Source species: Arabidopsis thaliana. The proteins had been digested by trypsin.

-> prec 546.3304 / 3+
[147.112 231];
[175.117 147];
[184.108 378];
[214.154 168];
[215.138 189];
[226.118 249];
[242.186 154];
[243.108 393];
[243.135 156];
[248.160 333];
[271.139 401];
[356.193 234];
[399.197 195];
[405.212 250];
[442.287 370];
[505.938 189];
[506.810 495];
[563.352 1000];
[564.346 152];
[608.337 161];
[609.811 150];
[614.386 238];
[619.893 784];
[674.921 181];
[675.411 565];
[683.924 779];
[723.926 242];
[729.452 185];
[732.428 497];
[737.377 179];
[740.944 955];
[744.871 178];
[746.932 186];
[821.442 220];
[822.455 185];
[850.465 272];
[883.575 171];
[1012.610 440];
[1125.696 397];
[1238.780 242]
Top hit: (+57.02)-VNQLIEIRPGIVTK
Probability correct: 70%
Other candidates: none of these [30%]
Observed mass: 1635.969 Da
Peak identities: 147.112 -> y1, 215.138 -> int(IE-CO), 243.108 -> int(NQ), 243.135 -> int(IE), 248.160 -> y2, 271.139 -> b2, 356.193 -> int(NQL), 399.197 -> b3, 442.287 -> y8++, 506.810 -> y9++, 563.352 -> y10++, 608.337 -> b5-NH3, 614.386 -> y6, 619.893 -> y11++, 674.921 -> y12-H2O++, 675.411 -> y12-NH3++, 683.924 -> y12++, 732.428 -> y13-NH3++, 737.377 -> b6-NH3, 740.944 -> y13++, 850.465 -> b7-NH3, 883.575 -> y8, 1012.610 -> y9, 1125.696 -> y10, 1238.780 -> y11